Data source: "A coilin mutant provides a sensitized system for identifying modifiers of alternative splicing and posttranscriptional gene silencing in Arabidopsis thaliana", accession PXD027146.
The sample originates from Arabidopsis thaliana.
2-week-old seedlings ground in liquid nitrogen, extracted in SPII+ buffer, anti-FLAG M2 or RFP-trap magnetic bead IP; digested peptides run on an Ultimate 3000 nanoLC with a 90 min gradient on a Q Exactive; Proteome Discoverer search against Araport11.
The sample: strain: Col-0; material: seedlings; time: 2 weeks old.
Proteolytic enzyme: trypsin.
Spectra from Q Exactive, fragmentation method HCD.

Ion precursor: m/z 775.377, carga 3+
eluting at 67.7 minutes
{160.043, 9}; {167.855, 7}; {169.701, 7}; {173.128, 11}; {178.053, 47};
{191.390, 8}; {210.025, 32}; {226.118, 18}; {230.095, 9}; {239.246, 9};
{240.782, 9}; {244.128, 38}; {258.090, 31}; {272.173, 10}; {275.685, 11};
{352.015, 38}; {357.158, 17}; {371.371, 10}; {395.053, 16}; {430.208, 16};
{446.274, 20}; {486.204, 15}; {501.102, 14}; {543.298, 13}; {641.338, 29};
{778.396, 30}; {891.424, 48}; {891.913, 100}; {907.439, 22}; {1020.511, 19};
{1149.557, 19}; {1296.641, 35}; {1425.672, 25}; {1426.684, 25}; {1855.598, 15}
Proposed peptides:
1. N[+0.9840]KWIPC[+57.0215]VEFELEHGFVYR (probable, 90%)
PTMs: deamidation on N1 and carbamidomethylation on C6
Monoisotopic mass: 2323.1096 Da
Share of listed intensity explained: 45%
Neutral mass: 2323.109 Da
Identified fragments: y5 (641.338) | y6 +H (778.396) | y7 +E (907.439) | y8 +L (1020.511) | y9 +E (1149.557) | y10 +F (1296.641) | y11 +E (1425.672) | y14²⁺ +PC[+57.0215]V (891.424) | b2 +N[+0.9840]K (244.128) | b3 +W (430.208) | b4 +I (543.298) | b2-H2O (226.118) | int PC[+57.0215]V (357.158) | y11+i (1426.684)